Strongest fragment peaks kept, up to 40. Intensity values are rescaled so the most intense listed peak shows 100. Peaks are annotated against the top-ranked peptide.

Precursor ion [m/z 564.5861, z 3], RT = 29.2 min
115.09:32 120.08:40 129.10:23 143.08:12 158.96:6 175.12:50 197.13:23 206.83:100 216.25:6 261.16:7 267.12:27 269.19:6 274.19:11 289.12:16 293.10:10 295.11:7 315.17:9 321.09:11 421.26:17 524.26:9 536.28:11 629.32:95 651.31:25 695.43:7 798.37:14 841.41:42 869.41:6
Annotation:
y1: 175.12
y2: 274.19
y3: 421.26
y4: 536.28
y5: 651.31
y6: 798.37
y7: 869.41
b2: 143.08
a2: 115.09
imm F: 120.08
Leading candidate: AAEM(+15.99)M(+15.99)KEAFDDFVR
Certainty: confident, 99%
PTMs: oxidation on M4 and oxidation on M5; Precursor error: +2.0 ppm; Explained intensity: 35%; Bonds covered: 8 of 13; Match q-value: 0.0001; Protein: NADP-dependent glyceraldehyde-3-phosphate dehydrogenase (PFDSM3638_03760, A0A5C0XP32); Species: Pyrococcus furiosus; Order taken from the database: E3-E7

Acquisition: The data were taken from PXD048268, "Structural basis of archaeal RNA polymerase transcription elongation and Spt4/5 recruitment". Organism: Pyrococcus furiosus. Structure-function study of archaeal RNA polymerase and Spt4/5 in Pyrococcus furiosus. Affinity purification-mass spectrometry compared His-tagged RNA polymerase (rpoD-tagged strain) pulldowns with a His-tag-only control strain to identify interacting proteins, four replicates each. The sample: material: His-tag affinity eluate from cell lysate; genotype: His-tagged rpoD (RNA polymerase subunit D); treatment: pulldown bait: His-tagged RNA polymerase; time: 12 hours growth; medium: half-strength SME with yeast extract, peptone, pyruvate; setting: 95 °C, anaerobic. Protease used: trypsin. Instrument of acquisition: Q Exactive HF.